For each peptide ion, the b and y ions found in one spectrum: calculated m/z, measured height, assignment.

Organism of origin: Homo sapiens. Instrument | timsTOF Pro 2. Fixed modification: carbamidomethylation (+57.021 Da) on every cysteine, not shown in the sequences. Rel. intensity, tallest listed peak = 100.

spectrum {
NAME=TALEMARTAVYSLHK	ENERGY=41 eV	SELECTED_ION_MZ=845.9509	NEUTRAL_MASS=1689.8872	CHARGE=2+
284.17[100] [y2]
773.40[32] [b7]
945.48[51] [b9]
1044.55[97] [b10]
1207.61[34] [b11]
1276.68[50] [y11]
1294.65[84] [b12]
1407.73[68] [b13]
}

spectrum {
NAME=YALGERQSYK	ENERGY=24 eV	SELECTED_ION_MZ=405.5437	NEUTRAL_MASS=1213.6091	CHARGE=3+
235.11[43] [b2]
405.71[60] [y6 2+]
434.22[51] [y7 2+]
490.76[39] [y8 2+]
526.28[74] [y9 2+]
681.37[45] [y5]
867.43[100] [y7]
905.45[7] [b8]
980.52[32] [y8]
}

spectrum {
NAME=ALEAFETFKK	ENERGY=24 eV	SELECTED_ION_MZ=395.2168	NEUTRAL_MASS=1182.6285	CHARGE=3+
275.21[66] [y2]
400.22[100] [y6 2+]
422.28[47] [y3]
523.32[37] [y4]
652.37[52] [y5]
799.43[37] [y6]
870.47[33] [y7]
999.51[49] [y8]
}

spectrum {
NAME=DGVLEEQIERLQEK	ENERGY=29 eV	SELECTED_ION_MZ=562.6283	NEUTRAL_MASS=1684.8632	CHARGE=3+
272.12[10] [b3]
276.16[9] [y2]
385.21[4] [b4]
401.72[5] [y6 2+]
404.21[7] [y3]
458.27[10] [y7 2+]
514.25[3] [b5]
517.30[8] [y4]
522.30[6] [y8 2+]
586.82[30] [y9 2+]
643.29[4] [b6]
651.34[79] [y10 2+]
673.40[7] [y5]
707.88[100] [y11 2+]
757.41[12] [y12 2+]
785.93[9] [y13 2+]
802.44[19] [y6]
915.53[9] [y7]
1043.58[2] [y8]
1172.63[5] [y9]
}

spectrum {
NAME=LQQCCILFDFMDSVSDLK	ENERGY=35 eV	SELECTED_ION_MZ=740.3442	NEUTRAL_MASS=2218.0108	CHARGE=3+
462.26[48] [y4]
578.76[100] [y10 2+]
648.36[59] [y6]
763.38[30] [y7]
803.35[25] [b6]
894.42[39] [y8]
916.44[48] [b7]
1041.49[26] [y9]
1063.51[61] [b8]
1156.52[69] [y10]
1178.53[18] [b9]
1303.59[35] [y11]
}

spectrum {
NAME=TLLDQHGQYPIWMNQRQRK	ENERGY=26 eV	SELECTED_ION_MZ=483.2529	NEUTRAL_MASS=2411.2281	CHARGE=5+
431.27[18] [y3]
480.76[48] [y7 2+]
528.76[33] [b9 2+]
573.80[100] [y8 2+]
587.37[36] [y4]
630.34[75] [y9 2+]
678.87[70] [y10 2+]
726.87[29] [b12 2+]
760.40[32] [y11 2+]
829.48[21] [y6]
893.45[25] [b8]
1056.51[20] [b9]
}

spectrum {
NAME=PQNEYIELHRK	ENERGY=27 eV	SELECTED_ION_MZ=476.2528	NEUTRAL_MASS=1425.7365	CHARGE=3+
226.12[40] [b2]
277.18[56] [y4 2+]
340.16[63] [b3]
341.70[89] [y5 2+]
440.27[53] [y3]
469.20[90] [b4]
479.78[100] [y7 2+]
553.36[83] [y4]
601.32[65] [y9 2+]
632.27[53] [b5]
665.35[55] [y10 2+]
682.40[82] [y5]
745.35[6] [b6]
795.48[48] [y6]
874.39[43] [b7]
958.55[40] [y7]
1087.59[60] [y8]
1201.63[21] [y9]
}